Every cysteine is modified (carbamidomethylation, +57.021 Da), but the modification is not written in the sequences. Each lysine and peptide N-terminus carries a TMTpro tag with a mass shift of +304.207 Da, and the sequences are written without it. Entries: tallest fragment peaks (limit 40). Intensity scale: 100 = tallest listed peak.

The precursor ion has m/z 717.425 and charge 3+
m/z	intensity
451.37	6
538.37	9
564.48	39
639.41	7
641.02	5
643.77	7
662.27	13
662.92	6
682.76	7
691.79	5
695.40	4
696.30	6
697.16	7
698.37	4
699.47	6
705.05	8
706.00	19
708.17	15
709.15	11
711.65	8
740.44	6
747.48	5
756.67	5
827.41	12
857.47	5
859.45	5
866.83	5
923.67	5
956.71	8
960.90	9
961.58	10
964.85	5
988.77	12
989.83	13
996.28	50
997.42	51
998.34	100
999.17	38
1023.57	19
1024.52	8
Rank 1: NFEKPVSTTSK
Posterior probability: 99%
Other candidates: none
Theoretical neutral mass: 2149.2565 Da
Matched intensity: 26%
Bond coverage: 7 of 10
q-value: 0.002
Protein: Adhesion G protein-coupled receptor A3 (ADGRA3, Q8IWK6)
Species: Homo sapiens
Neutral mass: 2149.253 Da
Order not fixed by the main ion series: N1-E3, P5-V6
Fragment assignments:
  451.37 y1
  538.37 y2
  639.41 y3
  740.44 y4
  827.41 y5
  1023.57 y7
  695.40 b3
  564.48 b4++
  662.27 b6++
  706.00 b7++
  756.67 b8++
  1024.52 y7 isotope

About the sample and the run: The sample was obtained from Homo sapiens. Enzyme: trypsin. The peptide ions were fragmented by CID; the mass spectrometer was Orbitrap Fusion. Fragment m/z values are accurate only to about 0.5.